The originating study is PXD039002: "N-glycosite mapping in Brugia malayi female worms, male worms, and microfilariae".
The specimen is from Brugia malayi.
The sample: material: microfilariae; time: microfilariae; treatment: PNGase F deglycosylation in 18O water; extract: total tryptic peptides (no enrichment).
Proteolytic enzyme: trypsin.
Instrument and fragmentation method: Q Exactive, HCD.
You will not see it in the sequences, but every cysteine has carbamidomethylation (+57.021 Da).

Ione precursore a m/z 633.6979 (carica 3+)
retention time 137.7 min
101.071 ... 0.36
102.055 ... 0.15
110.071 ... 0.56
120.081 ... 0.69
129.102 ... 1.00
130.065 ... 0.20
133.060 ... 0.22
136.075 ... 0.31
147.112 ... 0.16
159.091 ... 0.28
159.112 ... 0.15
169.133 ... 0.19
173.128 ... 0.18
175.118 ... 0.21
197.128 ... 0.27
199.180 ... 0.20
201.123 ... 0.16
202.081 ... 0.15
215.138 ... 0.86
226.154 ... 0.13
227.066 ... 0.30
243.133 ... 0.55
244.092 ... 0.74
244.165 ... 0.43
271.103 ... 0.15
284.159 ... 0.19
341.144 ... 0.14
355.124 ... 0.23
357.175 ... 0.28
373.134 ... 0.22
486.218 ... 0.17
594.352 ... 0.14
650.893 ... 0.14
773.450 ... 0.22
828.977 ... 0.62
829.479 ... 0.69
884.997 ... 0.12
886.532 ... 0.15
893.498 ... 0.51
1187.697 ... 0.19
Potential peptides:
1. IEDQLITSLLNSSLKPK (firm, 99%)
Formula: C84H147N21O28
Calculated monoisotopic mass: 1898.0724 Da
Precursor error: -0.3 ppm
Matched intensity: 57%
Source protein: Bm6238 (Bm6238, A0A0K0JMB2)
Location: 363-379
Taxon: Brugia malayi
Precursor neutral mass: 1898.072 Da
Residues the ladder does not order: D3-Q4, T7-L9, N11-K15
Fragment annotation:
* 101.071 = immonium Q
* 102.055 = immonium E
* 129.102 = y1-H2O+
* 147.112 = y1+
* 215.138 = a2+
* 226.154 = y2-H2O+
* 243.133 = b2+
* 244.165 = y2+
* 355.124 = internal EDQ-H2O
* 357.175 = internal DQL
* 373.134 = internal EDQ
* 486.218 = b4+
* 594.352 = y11++
* 650.893 = y12++
* 773.450 = y7+
* 828.977 = y15++
* 829.479 = y15++ isotope
* 886.532 = y8+
* 893.498 = y16++
* 1187.697 = y11+